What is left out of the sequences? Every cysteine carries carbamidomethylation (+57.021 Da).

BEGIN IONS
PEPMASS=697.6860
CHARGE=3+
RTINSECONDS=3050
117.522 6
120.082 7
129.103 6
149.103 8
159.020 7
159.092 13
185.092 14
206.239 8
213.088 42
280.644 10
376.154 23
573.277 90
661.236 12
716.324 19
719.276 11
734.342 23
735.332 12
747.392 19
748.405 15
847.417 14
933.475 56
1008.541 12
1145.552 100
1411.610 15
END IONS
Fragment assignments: y7 (747.392) | y8 (933.475) | y10 (1145.552) | y10++ (573.277) | b2 (213.088) | b3 (376.154) | b7 (734.342) | b8 (847.417) | y1-H2O (129.103) | b7-H2O (716.324) | a2 (185.092) | imm. W (159.092)
Proposed sequence: PDYVTTGIVPDWGDSIEVK
Estimated probability: 90%
Next best: none
PTMs: none
Elemental formula: C95H143N21O32
Precursor error: +7.3 ppm
Matched intensity: 77%
Bonds covered: 7 of 18
Taxon: Homo sapiens
Residues whose order the peaks leave open: P1-D2, V4-G7, P10-D11, G13-K19

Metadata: The sample analysed here came from Homo sapiens. Protease used: trypsin. Fragmentation = HCD.